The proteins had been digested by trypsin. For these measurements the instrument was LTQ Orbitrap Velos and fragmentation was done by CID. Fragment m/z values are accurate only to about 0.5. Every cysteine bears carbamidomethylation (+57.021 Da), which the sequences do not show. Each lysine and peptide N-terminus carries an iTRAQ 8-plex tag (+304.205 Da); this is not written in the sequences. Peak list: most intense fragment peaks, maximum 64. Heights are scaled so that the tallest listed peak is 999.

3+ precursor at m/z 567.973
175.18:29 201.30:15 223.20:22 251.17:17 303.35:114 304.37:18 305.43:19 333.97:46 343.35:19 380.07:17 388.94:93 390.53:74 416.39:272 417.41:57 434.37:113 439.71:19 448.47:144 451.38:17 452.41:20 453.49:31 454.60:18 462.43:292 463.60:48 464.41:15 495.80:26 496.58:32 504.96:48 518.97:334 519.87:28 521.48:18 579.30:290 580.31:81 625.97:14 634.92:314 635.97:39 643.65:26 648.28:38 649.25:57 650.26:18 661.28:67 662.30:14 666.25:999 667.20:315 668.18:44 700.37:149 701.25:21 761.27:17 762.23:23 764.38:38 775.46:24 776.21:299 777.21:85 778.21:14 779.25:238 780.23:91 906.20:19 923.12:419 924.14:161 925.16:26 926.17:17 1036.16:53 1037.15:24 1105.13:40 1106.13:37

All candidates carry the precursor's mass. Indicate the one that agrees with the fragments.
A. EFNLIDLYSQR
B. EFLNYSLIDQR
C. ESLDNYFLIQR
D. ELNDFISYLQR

Answer: D
Totals of matched b and y ions: 8 for A, 5 for B, 6 for C and 17 for D.

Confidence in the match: 0.99
Marked peaks: 175.18 [y1+] | 303.35 [y2+] | 388.94 [b4++] | 416.39 [y3+] | 417.41 [y3+ isotope] | 434.37 [b1+] | 462.43 [b5++] | 518.97 [b6++] | 579.30 [y4+] | 580.31 [y4+ isotope] | 634.92 [y10++] | 643.65 [b8++] | 648.28 [y5-H2O+] | 649.25 [y5-NH3+] | 650.26 [y5-NH3+ isotope] | 661.28 [b3+] | 662.30 [b3+ isotope] | 666.25 [y5+] | 667.20 [y5+ isotope] | 700.37 [b9++] | 764.38 [b10++] | 776.21 [b4+] | 777.21 [b4+ isotope] | 779.25 [y6+] | 780.23 [y6+ isotope] | 923.12 [b5+] | 924.14 [b5+ isotope]